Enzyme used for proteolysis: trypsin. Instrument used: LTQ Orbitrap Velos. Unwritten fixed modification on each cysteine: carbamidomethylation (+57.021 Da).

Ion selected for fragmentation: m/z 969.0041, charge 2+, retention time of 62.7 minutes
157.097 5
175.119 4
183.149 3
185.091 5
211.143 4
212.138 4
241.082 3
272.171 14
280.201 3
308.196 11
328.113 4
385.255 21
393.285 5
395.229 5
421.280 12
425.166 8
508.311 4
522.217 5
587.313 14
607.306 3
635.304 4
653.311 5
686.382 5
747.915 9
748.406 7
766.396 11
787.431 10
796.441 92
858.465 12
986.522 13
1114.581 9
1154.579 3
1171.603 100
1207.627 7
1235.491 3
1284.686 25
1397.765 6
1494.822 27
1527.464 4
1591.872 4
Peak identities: 157.097 -> SP-CO internal, 175.119 -> y1, 183.149 -> PL-CO internal, 185.091 -> SP internal, 211.143 -> PL internal, 241.082 -> b2-H2O, 272.171 -> y2, 308.196 -> PPL internal, 328.113 -> b3-H2O, 385.255 -> y3, 395.229 -> SPPL internal, 421.280 -> PPLI internal, 425.166 -> b4-H2O, 522.217 -> b5-H2O, 587.313 -> y5, 635.304 -> b6-H2O, 653.311 -> b6, 686.382 -> y6, 747.915 -> y14 2+, 766.396 -> b7, 787.431 -> y7, 796.441 -> y15 2+, 858.465 -> y8, 986.522 -> y9, 1114.581 -> y10, 1154.579 -> y11-NH3, 1171.603 -> y11, 1284.686 -> y12, 1397.765 -> y13, 1494.822 -> y14, 1591.872 -> y15
Peptide: EESPPLIGQQATVSDIPR, high, 99%
Modified residues: none; Formula: C83H137N23O30; Monoisotopic mass: 1935.9902 Da; Bonds covered: 14 of 17; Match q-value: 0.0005; Order not shown by the fragments: E1-S3, S14-D15